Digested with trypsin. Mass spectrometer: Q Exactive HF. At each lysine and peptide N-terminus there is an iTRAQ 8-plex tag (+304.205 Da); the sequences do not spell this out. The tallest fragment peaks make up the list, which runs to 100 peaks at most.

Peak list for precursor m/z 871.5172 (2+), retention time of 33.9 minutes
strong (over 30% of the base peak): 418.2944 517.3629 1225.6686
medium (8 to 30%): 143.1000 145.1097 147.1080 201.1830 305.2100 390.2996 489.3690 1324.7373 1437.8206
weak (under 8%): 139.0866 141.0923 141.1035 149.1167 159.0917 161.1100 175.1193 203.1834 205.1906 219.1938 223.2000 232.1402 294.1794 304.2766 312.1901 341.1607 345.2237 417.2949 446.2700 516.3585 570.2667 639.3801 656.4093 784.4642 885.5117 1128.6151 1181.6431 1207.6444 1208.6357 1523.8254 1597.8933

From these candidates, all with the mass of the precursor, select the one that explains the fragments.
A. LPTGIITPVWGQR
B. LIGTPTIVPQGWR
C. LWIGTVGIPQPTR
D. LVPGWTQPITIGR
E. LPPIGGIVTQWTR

Answer: D, LVPGWTQPITIGR. b and y ions matched: 3 for A, 3 for B, 3 for C, 12 for D and 3 for E.

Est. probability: 0.99
Assignments: y1 +R (175.1193) | y2 +G (232.1402) | y3 +I (345.2237) | y4 +T (446.2700) | y6 +PI (656.4093) | y7 +Q (784.4642) | y8 +T (885.5117) | y10 +GW (1128.6151) | y11 +P (1225.6686) | y12 +V (1324.7373) | b1 +L (418.2944) | b2 +V (517.3629) | y6-NH3 (639.3801) | y11-H2O (1207.6444) | y11-NH3 (1208.6357) | a1 (390.2996) | a2 (489.3690) | int. PIT-H2O (294.1794) | int. PIT (312.1901) | int. PGW (341.1607) | int. PGWTQ (570.2667) | imm. W (159.0917) | tag ion (305.2100)